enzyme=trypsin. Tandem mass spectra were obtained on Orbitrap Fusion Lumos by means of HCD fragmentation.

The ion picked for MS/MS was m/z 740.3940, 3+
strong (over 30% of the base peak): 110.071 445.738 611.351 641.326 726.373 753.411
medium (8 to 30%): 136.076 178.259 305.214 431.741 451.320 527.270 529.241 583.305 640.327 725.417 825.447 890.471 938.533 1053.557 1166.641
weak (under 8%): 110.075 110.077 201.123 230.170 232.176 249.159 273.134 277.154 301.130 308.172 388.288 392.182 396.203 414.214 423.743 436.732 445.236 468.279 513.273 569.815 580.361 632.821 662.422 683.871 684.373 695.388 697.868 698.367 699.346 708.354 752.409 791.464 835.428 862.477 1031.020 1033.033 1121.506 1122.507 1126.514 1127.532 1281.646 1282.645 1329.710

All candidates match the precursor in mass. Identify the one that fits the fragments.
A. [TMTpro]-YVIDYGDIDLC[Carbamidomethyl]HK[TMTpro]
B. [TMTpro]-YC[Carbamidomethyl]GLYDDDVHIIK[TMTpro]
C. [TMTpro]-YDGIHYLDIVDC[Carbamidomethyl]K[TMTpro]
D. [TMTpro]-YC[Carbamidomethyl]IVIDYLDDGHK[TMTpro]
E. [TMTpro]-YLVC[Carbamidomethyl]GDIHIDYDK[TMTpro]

The peptide is [TMTpro]-YDGIHYLDIVDC[Carbamidomethyl]K[TMTpro] (C).

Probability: 0.99
Fragment ions:
- y1, 451.320
- y2, 611.351
- y3, 726.373
- y4, 825.447
- y5, 938.533
- y6, 1053.557
- y7, 1166.641
- y8, 1329.710
- b1, 468.279
- b2, 583.305
- b3, 640.327
- b4, 753.411
- b5, 890.471
- b5^2+, 445.738
- b6^2+, 527.270
- b8, 1281.646
- b8^2+, 641.326
- b9^2+, 697.868
- b5-H2O^2+, 436.732
- a4, 725.417
- a5, 862.477
- int(YL-CO), 249.159
- int(HY-CO), 273.134
- int(YL), 277.154
- int(HY), 301.130
- int(GIH), 308.172
- int(YLD), 392.182
- int(IHY), 414.214
- int(HYLD), 529.241
- immonium H, 110.071
- immonium Y, 136.076
- intact tag, 305.214
- b9^2+ isotope, 698.367
- b8 isotope, 1282.645